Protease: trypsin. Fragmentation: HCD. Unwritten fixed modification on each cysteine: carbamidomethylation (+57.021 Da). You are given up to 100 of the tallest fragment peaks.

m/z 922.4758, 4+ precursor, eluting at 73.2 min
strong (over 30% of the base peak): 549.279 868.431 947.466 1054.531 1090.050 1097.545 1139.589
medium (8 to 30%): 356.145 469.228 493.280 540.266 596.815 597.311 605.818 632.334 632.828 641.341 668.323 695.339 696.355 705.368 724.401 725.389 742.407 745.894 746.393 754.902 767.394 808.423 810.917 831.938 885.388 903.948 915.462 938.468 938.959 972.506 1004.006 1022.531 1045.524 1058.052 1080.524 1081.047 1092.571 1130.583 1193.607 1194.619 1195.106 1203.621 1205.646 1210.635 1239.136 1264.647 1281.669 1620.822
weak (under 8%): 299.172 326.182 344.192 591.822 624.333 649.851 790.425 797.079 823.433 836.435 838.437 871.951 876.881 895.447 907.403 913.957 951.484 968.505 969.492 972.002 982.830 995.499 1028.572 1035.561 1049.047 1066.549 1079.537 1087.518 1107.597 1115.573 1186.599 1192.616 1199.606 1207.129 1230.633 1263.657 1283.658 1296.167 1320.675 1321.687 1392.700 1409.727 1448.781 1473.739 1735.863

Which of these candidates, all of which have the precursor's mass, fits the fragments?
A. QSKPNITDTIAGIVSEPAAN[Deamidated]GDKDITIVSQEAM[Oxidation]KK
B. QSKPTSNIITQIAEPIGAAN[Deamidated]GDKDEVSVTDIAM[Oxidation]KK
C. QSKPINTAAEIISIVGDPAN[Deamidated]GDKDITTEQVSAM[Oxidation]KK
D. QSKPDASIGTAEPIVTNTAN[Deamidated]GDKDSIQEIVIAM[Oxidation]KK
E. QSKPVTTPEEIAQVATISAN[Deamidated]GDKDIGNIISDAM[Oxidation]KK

E: QSKPVTTPEEIAQVATISAN[Deamidated]GDKDIGNIISDAM[Oxidation]KK. Number of matched b and y ions: 4 for A, 3 for B, 2 for C, 2 for D and 33 for E.

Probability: 99%
Fragment matches: 299.172 int. AQV; 326.182 b3-H2O; 344.192 b3; 356.145 int. PEE; 469.228 int. PEEI; 493.280 y4; 540.266 b10-H2O^2+; 549.279 b10^2+; 596.815 b11-H2O^2+; 597.311 b11-NH3^2+; 605.818 b11^2+; 624.333 b6-NH3; 632.334 b12-H2O^2+; 632.828 b12-NH3^2+; 641.341 b12^2+; 668.323 int. PEEIAQ; 695.339 y6; 696.355 b13-H2O^2+; 705.368 b13^2+; 724.401 b7-H2O; 725.389 b7-NH3; 742.407 b7; 745.894 b14-H2O^2+; 746.393 b14-NH3^2+; 754.902 b14^2+; 790.425 b15^2+; 808.423 y7; 810.917 y15^2+; 831.938 b16-H2O^2+; 836.435 y16-CH4SO^2+; 868.431 y16^2+; 871.951 y17-CH4SO^2+; 895.447 y17-NH3^2+; 903.948 y17^2+; 915.462 y18-CH4SO^2+; 938.468 y18-H2O^2+; 938.959 y18-NH3^2+; 947.466 y18^2+; 951.484 b9-NH3; 968.505 b9; 972.002 y19-CH4SO^2+; 972.506 y19-CH4SO^2+ isotope; 995.499 y19-NH3^2+; 1004.006 y19^2+; 1022.531 y20-CH4SO^2+; 1028.572 y10-CH4SO; 1035.561 y9; 1045.524 y20-H2O^2+; 1054.531 y20^2+; 1058.052 y21-CH4SO^2+; 1079.537 b10-H2O; 1080.524 b10-NH3; 1081.047 y21-H2O^2+; 1090.050 y21^2+; 1092.571 y10; 1097.545 b10; 1130.583 y22-H2O^2+; 1139.589 y22^2+; 1192.616 b11-H2O; 1193.607 b11-NH3; 1194.619 y23-H2O^2+; 1195.106 y23-NH3^2+; 1203.621 y23^2+; 1205.646 y11; 1207.129 y24-CH4SO^2+; 1210.635 b11; 1230.633 y24-NH3^2+; 1239.136 y24^2+; 1263.657 b12-H2O; 1264.647 b12-NH3; 1281.669 b12; 1320.675 y12; 1321.687 y12 isotope; 1392.700 b13-NH3; 1409.727 b13; 1448.781 y13; 1620.822 y15; 1735.863 y16